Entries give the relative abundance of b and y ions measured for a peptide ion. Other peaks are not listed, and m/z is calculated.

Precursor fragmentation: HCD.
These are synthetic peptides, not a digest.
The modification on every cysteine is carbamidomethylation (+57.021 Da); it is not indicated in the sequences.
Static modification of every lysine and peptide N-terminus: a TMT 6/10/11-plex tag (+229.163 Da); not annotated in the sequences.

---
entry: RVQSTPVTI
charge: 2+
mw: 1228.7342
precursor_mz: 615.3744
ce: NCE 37
msms:
  499.303: 999  # b7^2
  233.150: 666  # y2
  449.769: 477  # b6^2
  401.243: 455  # b5^2
  549.827: 433  # b8^2
  801.478: 266  # b5
  997.599: 222  # b7
  132.102: 155  # y1
  429.271: 122  # y4
  386.271: 78  # b1
  350.719: 67  # b4^2
  613.398: 44  # b3
  700.430: 44  # b4
  1098.647: 44  # b8
  898.531: 22  # b6
  332.218: 11  # y3
  530.318: 11  # y5

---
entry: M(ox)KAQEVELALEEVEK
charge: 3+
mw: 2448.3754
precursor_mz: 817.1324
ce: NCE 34
msms:
  376.276: 999  # y1
  645.860: 949  # b7^2
  862.472: 889  # y5
  505.318: 759  # y2
  604.387: 679  # y3
  733.429: 669  # y4
  702.402: 629  # b8^2
  975.556: 599  # y6
  1046.593: 529  # y7
  737.921: 509  # b9^2
  531.805: 340  # b5^2
  581.339: 270  # b6^2
  1159.677: 180  # y8
  1288.720: 160  # y9
  467.283: 130  # b4^2
  1474.834: 130  # b9
  794.463: 110  # b10^2
  858.984: 110  # b11^2
  1290.713: 80  # b7
  923.505: 60  # b12^2
  1037.096: 60  # y14^2
  1062.602: 60  # b5
  1161.670: 60  # b6
  1387.788: 60  # y10
  377.206: 50  # b1
  1403.797: 50  # b8
  403.254: 40  # b3^2
  367.735: 20  # b2^2

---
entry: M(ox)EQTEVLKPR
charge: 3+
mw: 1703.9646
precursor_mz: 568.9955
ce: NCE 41
msms:
  421.295: 999  # y5^2
  175.119: 986  # y1
  272.172: 818  # y2
  664.890: 636  # y9^2
  485.816: 389  # y6^2
  634.307: 376  # b3
  841.582: 324  # y5
  970.625: 260  # y6
  1071.672: 260  # y7
  629.430: 221  # y3
  600.369: 208  # y8^2
  371.760: 182  # y4^2
  864.397: 143  # b5
  506.248: 130  # b2
  536.340: 104  # y7^2
  315.218: 91  # y3^2
  377.206: 91  # b1
  1199.731: 91  # y8
  963.465: 52  # b6

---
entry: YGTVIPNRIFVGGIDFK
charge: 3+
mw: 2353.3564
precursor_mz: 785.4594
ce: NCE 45
msms:
  650.371: 999  # b4
  551.303: 769  # b3
  763.455: 769  # b5
  523.344: 639  # y2
  376.276: 470  # y1
  622.372: 380  # b9^2
  865.498: 230  # y6
  393.234: 220  # b1
  450.255: 200  # b2
  638.371: 160  # y3
  964.567: 110  # y7
  1111.635: 90  # y8
  565.830: 80  # b8^2
  808.477: 60  # y5
  796.462: 50  # y12^2
  974.551: 50  # b7
  1603.916: 50  # b13
  745.440: 40  # b11^2
  751.455: 40  # y4
  916.517: 40  # b15^2
  802.462: 30  # b13^2
  1224.719: 30  # y9
  695.906: 20  # b10^2
  981.572: 20  # y16^2
  1591.916: 20  # y12

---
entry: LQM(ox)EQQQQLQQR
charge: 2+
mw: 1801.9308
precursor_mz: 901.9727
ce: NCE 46
msms:
  343.254: 999  # b1
  471.313: 929  # b2
  175.119: 809  # y1
  303.178: 190  # y2
  1056.554: 180  # y8
  544.320: 160  # y4
  431.236: 150  # y3
  1185.597: 110  # y9
  672.379: 100  # y5
  800.437: 90  # y6
  747.391: 70  # b4
  928.496: 70  # y7
  618.348: 50  # b3
  875.449: 40  # b5

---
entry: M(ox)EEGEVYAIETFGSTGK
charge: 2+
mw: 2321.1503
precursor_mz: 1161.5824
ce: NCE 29
msms:
  1055.557: 999  # y8
  1402.742: 799  # y11
  920.423: 769  # b6
  1239.678: 709  # y10
  678.398: 689  # y5
  1267.608: 579  # b9
  926.514: 529  # y7
  1083.487: 529  # b7
  1168.641: 519  # y9
  1154.524: 470  # b8
  821.355: 420  # b5
  825.467: 420  # y6
  1687.874: 380  # y14
  635.291: 330  # b3
  1396.650: 330  # b10
  1501.810: 310  # y12
  433.297: 180  # y2
  376.276: 160  # y1
  534.345: 160  # y3
  1816.917: 140  # y15
  621.377: 130  # y4
  377.206: 100  # b1

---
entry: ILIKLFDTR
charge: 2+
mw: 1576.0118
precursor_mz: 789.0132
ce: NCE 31
msms:
  276.167: 999  # y2
  1301.860: 799  # b7
  1234.772: 100  # y8
  343.254: 80  # b1
  456.338: 50  # b2
  175.119: 40  # y1
  569.422: 40  # b3
  651.433: 40  # b7^2
  1121.688: 40  # y7
  926.680: 30  # b4
  1008.604: 30  # y6
  1039.764: 30  # b5
  1402.907: 30  # b8
  617.890: 20  # y8^2
  701.957: 20  # b8^2
  1186.833: 20  # b6
  391.194: 10  # y3
  538.262: 10  # y4
  651.346: 10  # y5

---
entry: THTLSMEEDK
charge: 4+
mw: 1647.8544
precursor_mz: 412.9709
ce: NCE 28
msms:
  376.276: 999  # y1
  491.303: 749  # y2
  385.224: 440  # b5^2
  515.265: 420  # b7^2
  450.744: 280  # b6^2
  579.787: 160  # b8^2
  620.345: 120  # y3
  246.155: 80  # y2^2

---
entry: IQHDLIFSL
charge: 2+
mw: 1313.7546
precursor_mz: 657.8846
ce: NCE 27
msms:
  418.745: 999  # b5^2
  475.287: 909  # b6^2
  548.821: 320  # b7^2
  362.203: 310  # b4^2
  592.337: 180  # b8^2
  949.567: 160  # b6
  366.202: 120  # y3
  219.134: 100  # y2
  836.483: 100  # b5
  723.399: 50  # b4
  608.372: 30  # b3
  471.313: 20  # b2
  479.286: 20  # y4
  1096.635: 20  # b7
  343.254: 10  # b1

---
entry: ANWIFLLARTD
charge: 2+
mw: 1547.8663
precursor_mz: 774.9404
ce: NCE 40
msms:
  861.482: 999  # b5
  714.414: 979  # b4
  601.330: 879  # b3
  415.250: 639  # b2
  301.207: 519  # b1
  974.566: 420  # b6
  835.467: 310  # y7
  1134.631: 210  # y9
  948.551: 180  # y8
  1248.674: 170  # y10
  462.231: 140  # y4
  235.092: 110  # y2
  391.194: 110  # y3
  688.399: 110  # y6
  1087.650: 110  # b7
  575.315: 100  # y5
  657.898: 90  # b9^2
  1158.687: 90  # b8

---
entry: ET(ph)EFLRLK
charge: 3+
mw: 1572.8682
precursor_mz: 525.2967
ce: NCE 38
msms:
  453.310: 999  # y5^2
  489.360: 849  # y2
  376.276: 679  # y1
  517.832: 649  # y6^2
  379.776: 230  # y4^2
  359.213: 170  # b1
  323.234: 120  # y3^2
  816.338: 60  # b4
  540.227: 50  # b2
  669.269: 50  # b3
  245.184: 30  # y2^2
  599.807: 10  # b7^2